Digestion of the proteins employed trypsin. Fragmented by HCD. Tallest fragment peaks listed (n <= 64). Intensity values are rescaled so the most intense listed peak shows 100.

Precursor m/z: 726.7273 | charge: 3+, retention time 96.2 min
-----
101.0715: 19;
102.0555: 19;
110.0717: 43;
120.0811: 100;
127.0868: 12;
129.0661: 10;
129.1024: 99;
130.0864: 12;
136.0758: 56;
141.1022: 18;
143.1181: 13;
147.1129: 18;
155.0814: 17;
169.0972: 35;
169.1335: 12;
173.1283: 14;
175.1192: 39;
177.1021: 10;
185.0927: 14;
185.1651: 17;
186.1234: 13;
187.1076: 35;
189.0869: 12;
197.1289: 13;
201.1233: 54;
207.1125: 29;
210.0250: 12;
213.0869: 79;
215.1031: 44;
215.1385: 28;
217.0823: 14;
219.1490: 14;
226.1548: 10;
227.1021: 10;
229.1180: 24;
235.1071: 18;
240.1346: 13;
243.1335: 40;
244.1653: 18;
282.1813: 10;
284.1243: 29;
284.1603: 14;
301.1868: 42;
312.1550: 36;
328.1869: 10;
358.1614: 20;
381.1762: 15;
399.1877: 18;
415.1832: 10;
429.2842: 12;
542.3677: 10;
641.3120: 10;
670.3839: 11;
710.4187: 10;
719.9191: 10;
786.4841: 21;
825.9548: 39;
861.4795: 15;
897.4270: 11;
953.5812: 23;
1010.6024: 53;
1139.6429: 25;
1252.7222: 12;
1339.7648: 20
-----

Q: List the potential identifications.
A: VDIEAPDVSLEGPEGKLKGPK
Confidence in the match: 99%

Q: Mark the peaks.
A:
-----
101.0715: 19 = unknown;
102.0555: 19 = E immonium;
110.0717: 43 = unknown;
120.0811: 100 = unknown;
127.0868: 12 = unknown;
129.0661: 10 = unknown;
129.1024: 99 = y(1)-H2O;
130.0864: 12 = y(1)-NH3;
136.0758: 56 = unknown;
141.1022: 18 = unknown;
143.1181: 13 = unknown;
147.1129: 18 = y(1);
155.0814: 17 = unknown;
169.0972: 35 = unknown;
169.1335: 12 = unknown;
173.1283: 14 = unknown;
175.1192: 39 = unknown;
177.1021: 10 = unknown;
185.0927: 14 = unknown;
185.1651: 17 = unknown;
186.1234: 13 = unknown;
187.1076: 35 = a(2);
189.0869: 12 = unknown;
197.1289: 13 = unknown;
201.1233: 54 = unknown;
207.1125: 29 = unknown;
210.0250: 12 = unknown;
213.0869: 79 = unknown;
215.1031: 44 = b(2);
215.1385: 28 = unknown;
217.0823: 14 = unknown;
219.1490: 14 = unknown;
226.1548: 10 = y(2)-H2O;
227.1021: 10 = unknown;
229.1180: 24 = unknown;
235.1071: 18 = unknown;
240.1346: 13 = unknown;
243.1335: 40 = unknown;
244.1653: 18 = y(2);
282.1813: 10 = unknown;
284.1243: 29 = APD internal;
284.1603: 14 = y(3)-NH3;
301.1868: 42 = y(3);
312.1550: 36 = PDV internal;
328.1869: 10 = b(3);
358.1614: 20 = DIE internal;
381.1762: 15 = unknown;
399.1877: 18 = PDVS internal;
415.1832: 10 = unknown;
429.2842: 12 = y(4);
542.3677: 10 = y(5);
641.3120: 10 = PDVSLE internal;
670.3839: 11 = y(13)^2;
710.4187: 10 = unknown;
719.9191: 10 = y(14)^2;
786.4841: 21 = unknown;
825.9548: 39 = y(16)^2;
861.4795: 15 = y(17)^2;
897.4270: 11 = unknown;
953.5812: 23 = y(9);
1010.6024: 53 = y(10);
1139.6429: 25 = y(11);
1252.7222: 12 = y(12);
1339.7648: 20 = y(13)
-----